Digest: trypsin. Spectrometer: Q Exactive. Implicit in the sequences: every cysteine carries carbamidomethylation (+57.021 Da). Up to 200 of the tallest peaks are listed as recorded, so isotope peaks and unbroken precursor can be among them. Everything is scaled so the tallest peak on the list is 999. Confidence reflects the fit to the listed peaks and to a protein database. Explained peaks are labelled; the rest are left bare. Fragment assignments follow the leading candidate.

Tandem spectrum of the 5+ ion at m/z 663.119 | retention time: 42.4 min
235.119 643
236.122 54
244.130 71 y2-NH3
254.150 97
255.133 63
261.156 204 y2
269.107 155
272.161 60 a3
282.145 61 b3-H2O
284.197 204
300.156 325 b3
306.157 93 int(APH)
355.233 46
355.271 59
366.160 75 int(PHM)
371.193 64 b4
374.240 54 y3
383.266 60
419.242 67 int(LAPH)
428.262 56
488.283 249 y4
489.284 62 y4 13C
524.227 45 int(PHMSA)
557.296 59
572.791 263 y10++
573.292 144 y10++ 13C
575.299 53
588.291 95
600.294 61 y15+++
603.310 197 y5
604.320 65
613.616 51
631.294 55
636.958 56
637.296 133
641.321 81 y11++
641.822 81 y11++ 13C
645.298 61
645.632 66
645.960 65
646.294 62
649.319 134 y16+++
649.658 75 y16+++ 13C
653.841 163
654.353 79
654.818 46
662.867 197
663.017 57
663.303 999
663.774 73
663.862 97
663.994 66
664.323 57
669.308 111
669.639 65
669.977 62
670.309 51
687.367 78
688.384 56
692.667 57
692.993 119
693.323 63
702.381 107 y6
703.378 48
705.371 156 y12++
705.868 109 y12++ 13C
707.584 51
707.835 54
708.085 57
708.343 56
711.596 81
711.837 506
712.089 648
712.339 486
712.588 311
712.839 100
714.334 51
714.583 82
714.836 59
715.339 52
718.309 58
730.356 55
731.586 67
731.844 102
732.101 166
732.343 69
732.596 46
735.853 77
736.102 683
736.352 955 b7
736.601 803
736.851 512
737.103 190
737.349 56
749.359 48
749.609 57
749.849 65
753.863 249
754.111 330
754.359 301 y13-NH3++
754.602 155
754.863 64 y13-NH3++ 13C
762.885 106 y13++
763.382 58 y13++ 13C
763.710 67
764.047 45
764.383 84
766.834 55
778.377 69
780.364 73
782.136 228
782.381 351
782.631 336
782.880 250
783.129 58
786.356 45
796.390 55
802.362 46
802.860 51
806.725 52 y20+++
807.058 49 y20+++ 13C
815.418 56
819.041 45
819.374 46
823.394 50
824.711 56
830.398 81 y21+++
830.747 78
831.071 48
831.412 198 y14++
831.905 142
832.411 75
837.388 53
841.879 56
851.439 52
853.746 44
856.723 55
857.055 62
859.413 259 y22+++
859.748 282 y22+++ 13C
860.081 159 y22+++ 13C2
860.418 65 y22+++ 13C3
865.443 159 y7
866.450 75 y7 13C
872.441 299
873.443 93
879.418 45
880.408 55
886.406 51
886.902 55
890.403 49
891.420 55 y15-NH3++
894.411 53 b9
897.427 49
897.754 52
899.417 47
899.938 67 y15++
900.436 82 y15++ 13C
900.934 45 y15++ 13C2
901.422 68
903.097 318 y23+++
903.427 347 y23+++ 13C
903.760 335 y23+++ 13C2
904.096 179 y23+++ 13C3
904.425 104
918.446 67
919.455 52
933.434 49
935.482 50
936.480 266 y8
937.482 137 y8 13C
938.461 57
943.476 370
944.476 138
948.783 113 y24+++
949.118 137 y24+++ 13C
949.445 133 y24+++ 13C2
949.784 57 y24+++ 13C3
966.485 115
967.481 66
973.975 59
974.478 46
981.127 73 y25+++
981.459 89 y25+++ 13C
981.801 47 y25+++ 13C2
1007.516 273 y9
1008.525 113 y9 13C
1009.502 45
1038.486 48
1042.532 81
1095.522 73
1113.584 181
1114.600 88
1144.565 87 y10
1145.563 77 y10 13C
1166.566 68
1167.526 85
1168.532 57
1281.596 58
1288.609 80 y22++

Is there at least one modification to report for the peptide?
Yes, namely deamidation on N25.

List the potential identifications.
DALAPHMSAETLEFHHDKHHAAYVN[+0.9840]NLNK (highly likely)

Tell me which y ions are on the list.
y2, y3, y4, y5, y6, y7, y8, y9, y10, y11, y12, y13, y14, y15, y16, y20, y21, y22, y23, y24 and y25.

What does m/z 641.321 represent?
m/z: 641.321 | Ion: y11++ | Description: the last 11 residues (HHAAYVNNLNK), charge 2+